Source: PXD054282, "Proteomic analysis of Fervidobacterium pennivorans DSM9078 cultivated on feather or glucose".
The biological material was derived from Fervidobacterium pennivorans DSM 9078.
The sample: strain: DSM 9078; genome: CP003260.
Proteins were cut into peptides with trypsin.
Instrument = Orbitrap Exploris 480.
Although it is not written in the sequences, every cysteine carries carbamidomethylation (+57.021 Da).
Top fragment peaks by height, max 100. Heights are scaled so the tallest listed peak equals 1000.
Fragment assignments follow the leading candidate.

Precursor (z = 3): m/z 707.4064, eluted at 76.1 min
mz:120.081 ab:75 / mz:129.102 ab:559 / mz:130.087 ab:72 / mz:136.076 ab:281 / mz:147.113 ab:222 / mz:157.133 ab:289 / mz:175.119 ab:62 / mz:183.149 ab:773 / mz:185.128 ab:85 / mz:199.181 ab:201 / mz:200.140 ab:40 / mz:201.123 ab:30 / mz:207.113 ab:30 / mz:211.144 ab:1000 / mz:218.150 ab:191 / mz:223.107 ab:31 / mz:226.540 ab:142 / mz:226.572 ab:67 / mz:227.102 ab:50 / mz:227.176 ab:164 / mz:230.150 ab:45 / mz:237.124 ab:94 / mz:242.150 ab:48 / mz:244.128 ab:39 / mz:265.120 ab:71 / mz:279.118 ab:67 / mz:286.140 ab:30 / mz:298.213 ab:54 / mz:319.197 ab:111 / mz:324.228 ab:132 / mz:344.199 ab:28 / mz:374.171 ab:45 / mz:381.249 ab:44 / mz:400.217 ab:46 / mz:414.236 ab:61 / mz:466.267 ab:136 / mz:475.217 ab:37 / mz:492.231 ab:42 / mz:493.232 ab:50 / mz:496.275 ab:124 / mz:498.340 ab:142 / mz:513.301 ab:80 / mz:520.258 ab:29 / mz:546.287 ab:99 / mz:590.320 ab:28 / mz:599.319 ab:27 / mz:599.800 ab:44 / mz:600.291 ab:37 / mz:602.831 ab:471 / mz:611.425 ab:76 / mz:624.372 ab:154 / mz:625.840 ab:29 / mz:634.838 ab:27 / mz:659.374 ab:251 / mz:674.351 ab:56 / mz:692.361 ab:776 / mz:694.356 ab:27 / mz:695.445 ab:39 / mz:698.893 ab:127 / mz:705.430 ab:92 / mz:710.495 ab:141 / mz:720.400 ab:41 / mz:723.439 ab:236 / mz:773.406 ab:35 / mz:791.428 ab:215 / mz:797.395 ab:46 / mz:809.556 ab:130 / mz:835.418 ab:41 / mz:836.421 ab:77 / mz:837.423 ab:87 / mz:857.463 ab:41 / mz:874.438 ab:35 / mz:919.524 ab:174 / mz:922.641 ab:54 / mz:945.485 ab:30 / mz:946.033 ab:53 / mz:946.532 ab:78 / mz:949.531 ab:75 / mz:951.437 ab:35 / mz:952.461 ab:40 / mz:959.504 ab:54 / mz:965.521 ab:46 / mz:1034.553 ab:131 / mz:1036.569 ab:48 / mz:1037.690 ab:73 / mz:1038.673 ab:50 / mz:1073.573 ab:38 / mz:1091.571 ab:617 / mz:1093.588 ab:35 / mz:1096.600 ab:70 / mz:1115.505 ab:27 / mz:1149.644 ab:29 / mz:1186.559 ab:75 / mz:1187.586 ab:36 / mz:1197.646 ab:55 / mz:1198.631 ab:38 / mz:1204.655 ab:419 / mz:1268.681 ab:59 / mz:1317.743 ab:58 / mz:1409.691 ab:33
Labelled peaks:
y1 +R: 175.119
y4 +PIL: 498.340
y5 +I: 611.425
y6 +V: 710.495
y7 +V: 809.556
y8 +I: 922.641
y9 +D: 1037.690
y16 2+: 946.033
b2 +TK: 230.150
b10 2+: 599.800
Imm-Y: 136.076
y16 2+ isotope: 946.532
Putative IDs:
1. TKGYYINDKDIVVIPILR, probability 0.90
Mods: none
Molecular formula: C99H162N24O27
Calculated monoisotopic mass: 2119.2041 Da
Share of listed intensity explained: 10%
Species: Fervidobacterium pennivorans
Neutral mass: 2119.197 Da
Residues whose order the peaks leave open: T1-K2, G3-K9, P15-L17